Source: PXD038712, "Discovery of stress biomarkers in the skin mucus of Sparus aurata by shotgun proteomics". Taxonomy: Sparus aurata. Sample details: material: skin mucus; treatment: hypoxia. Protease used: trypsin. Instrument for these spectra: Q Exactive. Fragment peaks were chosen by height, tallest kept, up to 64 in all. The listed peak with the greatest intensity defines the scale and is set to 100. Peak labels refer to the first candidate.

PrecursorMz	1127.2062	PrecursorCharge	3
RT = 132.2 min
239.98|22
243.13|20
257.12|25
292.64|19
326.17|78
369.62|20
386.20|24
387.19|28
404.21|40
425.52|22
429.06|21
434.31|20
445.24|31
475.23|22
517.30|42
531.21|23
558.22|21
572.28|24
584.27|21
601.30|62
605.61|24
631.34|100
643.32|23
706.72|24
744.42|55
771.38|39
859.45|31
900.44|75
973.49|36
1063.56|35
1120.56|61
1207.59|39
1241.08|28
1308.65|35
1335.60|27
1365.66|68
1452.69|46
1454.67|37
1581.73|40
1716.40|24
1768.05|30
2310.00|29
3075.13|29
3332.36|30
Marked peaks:
404.21	y3
517.30	y4
631.34	y5
744.42	y6
859.45	y7
973.49	y8
1120.56	y9
1207.59	y10
1308.65	y11
1365.66	y12
1452.69	y13
1581.73	y14
900.44	b8
386.20	y3-18
387.19	y3-17
243.13	internal LE
257.12	internal QAG
326.17	internal PID
572.28	internal PQAGFA
601.30	internal PIDFQ
Candidate: GLEPIDFQPQAGFAAQGAESGTSFNDINLQEK (fairly confident, 90%)
Modifications: none; Molecular formula: C148H223N39O52; Mass error: -1.1 ppm; Matched intensity: 60%; Bonds covered: 13 of 31; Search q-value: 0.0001; Protein: CXXC motif containing zinc binding protein (CZIB, A0A671UP49); Protein positions: 104-135; Protein's organism: Sparus aurata; Measured neutral mass: 3378.597 Da